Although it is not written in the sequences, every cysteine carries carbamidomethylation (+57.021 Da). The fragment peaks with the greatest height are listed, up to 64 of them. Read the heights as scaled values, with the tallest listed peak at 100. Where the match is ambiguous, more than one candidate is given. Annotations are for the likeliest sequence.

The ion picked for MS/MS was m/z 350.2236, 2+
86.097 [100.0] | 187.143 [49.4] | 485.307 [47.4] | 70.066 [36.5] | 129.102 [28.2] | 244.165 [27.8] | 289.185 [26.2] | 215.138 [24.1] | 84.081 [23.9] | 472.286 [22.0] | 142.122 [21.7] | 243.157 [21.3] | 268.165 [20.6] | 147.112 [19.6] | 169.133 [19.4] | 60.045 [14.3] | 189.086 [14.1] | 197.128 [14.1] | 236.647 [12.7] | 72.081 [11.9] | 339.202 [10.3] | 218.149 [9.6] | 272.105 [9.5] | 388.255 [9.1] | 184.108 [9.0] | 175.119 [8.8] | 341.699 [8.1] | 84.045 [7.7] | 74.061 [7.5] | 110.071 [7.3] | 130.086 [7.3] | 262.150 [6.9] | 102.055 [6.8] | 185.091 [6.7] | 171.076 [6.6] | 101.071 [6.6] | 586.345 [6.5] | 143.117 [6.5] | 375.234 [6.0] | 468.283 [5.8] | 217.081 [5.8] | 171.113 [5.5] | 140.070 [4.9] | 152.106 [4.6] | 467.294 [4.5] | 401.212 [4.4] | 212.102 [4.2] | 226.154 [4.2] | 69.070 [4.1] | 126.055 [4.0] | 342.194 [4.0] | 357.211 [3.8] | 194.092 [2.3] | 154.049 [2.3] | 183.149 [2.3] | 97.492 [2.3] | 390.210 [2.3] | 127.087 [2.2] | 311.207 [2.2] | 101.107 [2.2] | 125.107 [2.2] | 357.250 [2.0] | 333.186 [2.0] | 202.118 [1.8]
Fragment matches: 147.112 y1, 218.149 y2, 289.185 y3, 388.255 y4, 485.307 y5, 243.157 y5^2, 215.138 b2, 129.102 y1-18, 130.086 y1-17, 468.283 y5-17, 197.128 b2-18, 187.143 a2, 143.117 internal-VA-28, 171.113 internal-VA, 268.165 internal-PVA, 339.202 internal-PVAA, 70.066 imm P, 72.081 imm V, 74.061 imm T, 84.081 imm K-17, 86.097 imm L/I, 101.107 imm K
First choice: ITPVAAK
Match confidence: confident, 99%
Modified residues: none | Calculated monoisotopic mass: 698.4327 Da | Precursor mass error: -0.0 ppm | Explained intensity: 62% | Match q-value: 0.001 | Neutral mass: 698.433 Da

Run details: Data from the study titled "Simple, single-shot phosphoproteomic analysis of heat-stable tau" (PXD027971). Species in the dataset: Macaca mulatta and Rattus norvegicus. The sample: material: dorsolateral prefrontal cortex; time: 28.6 years of age; age group: aged; extract: heat-stable fraction, total lysate (unenriched). The digest was prepared with trypsin. Spectrometer: Q Exactive.